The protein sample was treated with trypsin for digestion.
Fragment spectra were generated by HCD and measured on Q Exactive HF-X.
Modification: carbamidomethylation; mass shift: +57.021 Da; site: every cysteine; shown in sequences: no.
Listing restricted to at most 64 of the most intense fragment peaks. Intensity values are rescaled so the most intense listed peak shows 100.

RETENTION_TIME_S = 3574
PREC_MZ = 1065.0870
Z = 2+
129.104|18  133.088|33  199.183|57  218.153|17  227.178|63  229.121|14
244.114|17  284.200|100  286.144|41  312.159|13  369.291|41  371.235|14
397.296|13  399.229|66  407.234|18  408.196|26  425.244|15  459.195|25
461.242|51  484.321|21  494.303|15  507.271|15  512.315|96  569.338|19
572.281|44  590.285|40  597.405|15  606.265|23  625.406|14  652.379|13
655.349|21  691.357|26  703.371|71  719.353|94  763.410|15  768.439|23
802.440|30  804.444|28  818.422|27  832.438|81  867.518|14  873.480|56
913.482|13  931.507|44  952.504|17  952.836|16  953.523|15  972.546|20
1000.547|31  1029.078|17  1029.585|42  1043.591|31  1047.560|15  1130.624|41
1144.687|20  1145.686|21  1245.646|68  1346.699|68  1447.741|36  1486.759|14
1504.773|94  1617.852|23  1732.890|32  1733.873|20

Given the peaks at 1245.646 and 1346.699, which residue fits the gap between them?
With a residue mass of 101.048, threonine (T) matches the gap of 101.053.

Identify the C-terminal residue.
Lysine, written K.

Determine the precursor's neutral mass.
That works out to 2128.159 Da: (m/z − 1.00728) × 2.

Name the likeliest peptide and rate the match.
IIGIDLGTTN[Deamidated]SAVAVLEGGEAK, probability 0.99

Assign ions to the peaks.
218.153 y2 +AK
461.242 y5 +GGE
590.285 y6 +E
703.371 y7 +L
802.440 y8 +V
873.480 y9 +A
972.546 y10 +V
1043.591 y11 +A
1130.624 y12 +S
1245.646 y13 +N[Deamidated]
1346.699 y14 +T
1447.741 y15 +T
1504.773 y16 +G
1617.852 y17 +L
1732.890 y18 +D
227.178 b2 +II
284.200 b3 +G
512.315 b5 +ID
625.406 b6 +L
129.104 y1-H2O
572.281 y6-H2O
1486.759 y16-H2O
494.303 b5-H2O
199.183 a2
484.321 a5
597.405 a6
229.121 int. ID
286.144 int. GID
399.229 int. IGID

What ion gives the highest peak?
Peak at m/z 284.200, assigned b3: the first 3 residues (IIG), charge 1+.